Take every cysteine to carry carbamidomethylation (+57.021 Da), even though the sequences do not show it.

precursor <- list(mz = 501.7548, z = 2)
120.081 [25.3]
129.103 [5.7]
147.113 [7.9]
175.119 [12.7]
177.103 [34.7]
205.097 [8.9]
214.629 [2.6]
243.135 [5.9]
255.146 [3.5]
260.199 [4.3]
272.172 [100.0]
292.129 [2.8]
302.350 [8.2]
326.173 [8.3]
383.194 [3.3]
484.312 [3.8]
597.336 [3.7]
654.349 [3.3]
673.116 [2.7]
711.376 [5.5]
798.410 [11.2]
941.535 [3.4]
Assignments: 272.172 [y2] | 177.103 [a2] | 120.081 [Imm-F] | 175.119 [y1] | 798.410 [y8] | 205.097 [b2] | 326.173 [int(PLD)] | 711.376 [y7] | 597.336 [y5] | 255.146 [y2-NH3] | 383.194 [int(GPLD)] | 292.129 [b3]
Best match: GFSGGPLDPR (99%)
Molecular formula: C44H67N13O14; Monoisotopic mass: 1001.4930 Da; Precursor error: +2.0 ppm; Order not shown by the fragments: G1-F2, P6-D8

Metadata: The origin of the sample is Saccharomyces cerevisiae. Complexome profiling of yeast mitochondria: digitonin-solubilised mitochondrial protein assemblies were separated by blue native gel electrophoresis, the gel lane was cryo-sliced into 0.3 mm slices and each slice was analysed by quantitative LC-MS to build abundance-mass profiles for the mitochondrial proteome. The profiles were used to find assemblies and quality-control factors at the protein import gate. The sample: material: isolated mitochondria; extract: digitonin-solubilised protein complexes, blue native gel slice; fraction: gel slice 113. Protein digestion was performed with trypsin. The experiment used Orbitrap Exploris 480 as its mass spectrometer.